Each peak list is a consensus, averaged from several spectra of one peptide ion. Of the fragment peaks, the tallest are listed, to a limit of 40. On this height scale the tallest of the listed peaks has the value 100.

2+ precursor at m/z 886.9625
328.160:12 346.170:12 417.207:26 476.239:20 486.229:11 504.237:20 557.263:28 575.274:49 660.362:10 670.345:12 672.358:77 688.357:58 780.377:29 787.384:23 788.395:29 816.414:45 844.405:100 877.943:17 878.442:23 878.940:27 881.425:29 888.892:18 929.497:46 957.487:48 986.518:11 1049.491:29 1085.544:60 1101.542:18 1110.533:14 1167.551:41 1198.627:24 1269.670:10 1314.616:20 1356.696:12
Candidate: PTFASAIQIGDPVSVDR (99%)
Theoretical neutral mass: 1771.9105 Da | Explained intensity: 77% | Backbone bonds with an ion: 10 of 16 | Residues the ladder does not order: P1-F3, P12-V13, S14-R17
Explained peaks:
mz,ion
328.16,b3-18
346.17,b3
417.21,b4
476.24,y4
486.23,b5-18
504.24,b5
557.26,b6-18
575.27,b6
660.36,a7
670.35,b7-18
672.36,y6
688.36,b7
787.38,y7
816.41,b8
844.41,y8
877.94,parent-18(2+)
878.44,parent-17(2+)
878.94,parent-17(2+)+i
929.50,b9
957.49,y9
986.52,b10
1085.54,y10
1101.54,b11
1269.67,y12
1356.70,y13

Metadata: Source organism: Zea mays. Fragmentation mode: CID.